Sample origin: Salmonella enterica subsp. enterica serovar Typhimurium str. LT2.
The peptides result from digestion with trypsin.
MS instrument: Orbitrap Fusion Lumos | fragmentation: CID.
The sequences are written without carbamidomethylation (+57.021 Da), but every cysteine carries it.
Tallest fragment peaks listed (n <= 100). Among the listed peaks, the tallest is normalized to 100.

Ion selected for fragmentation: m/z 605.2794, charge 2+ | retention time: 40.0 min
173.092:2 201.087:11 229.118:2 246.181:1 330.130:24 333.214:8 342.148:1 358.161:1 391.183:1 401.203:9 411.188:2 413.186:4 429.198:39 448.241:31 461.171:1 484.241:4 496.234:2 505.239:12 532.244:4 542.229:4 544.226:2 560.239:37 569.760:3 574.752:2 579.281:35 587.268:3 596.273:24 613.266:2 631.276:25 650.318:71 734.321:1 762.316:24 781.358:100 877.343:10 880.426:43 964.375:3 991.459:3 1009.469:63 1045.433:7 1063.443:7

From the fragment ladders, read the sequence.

The precursor m/z of 605.2794 at charge 2+ translates to a neutral mass of 1208.544 Da.

y-ion ladder, read starting at the C-terminus, from H2O plus a proton (19.018):
y2 246.181: +227.163 = a gap that may be K + V (this step gives no order)
y3 333.214: +87.033 = S
y4 448.241: +115.027 = D
y5 579.281: +131.040 = M
y6 650.318: +71.037 = A
y7 781.358: +131.040 = M
y8 880.426: +99.068 = V
y9 1009.469: +129.043 = E
Mass difference, last y ion to MH+: 200.08 = a gap that may be A + E (this step gives no order)

Starting from a proton (1.007), the b series reads from the N-terminus:
b2 201.087: +200.080 = a gap that may be A + E (this step gives no order)
b3 330.130: +129.043 = E
b4 429.198: +99.068 = V
b5 560.239: +131.041 = M
b6 631.276: +71.037 = A
b7 762.316: +131.040 = M
b8 877.343: +115.027 = D
b9 964.375: +87.032 = S
b10 1063.443: +99.068 = V
Mass difference, last b ion to MH+ minus H2O: 128.10 = K

That gives [gap 200.080]EVMAMDSVK; these steps do not settle the rest.

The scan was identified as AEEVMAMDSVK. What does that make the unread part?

- AE: calculated 200.080, observed 200.080
Whole peptide: calculated 1208.542 Da, measured 1208.544.

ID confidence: high, 99%
Fragment assignments: y2+ 246.181 | y3+ 333.214 | y4+ 448.241 | y5+ 579.281 | y6+ 650.318 | y7+ 781.358 | y7++ 391.183 | y8+ 880.426 | y9+ 1009.469 | y9++ 505.239 | y10++ 569.760 | b2+ 201.087 | b3+ 330.130 | b4+ 429.198 | b5+ 560.239 | b6+ 631.276 | b7+ 762.316 | b8+ 877.343 | b9+ 964.375 | b10+ 1063.443 | y9-H2O+ 991.459 | y9-H2O++ 496.234 | b4-H2O+ 411.188 | b5-H2O+ 542.229 | b6-H2O+ 613.266 | b10-H2O+ 1045.433 | a2+ 173.092 | a4+ 401.203 | a5+ 532.244 | a7+ 734.321 | prec-H2O++ 596.273 | internal EV 229.118 | internal EEV 358.161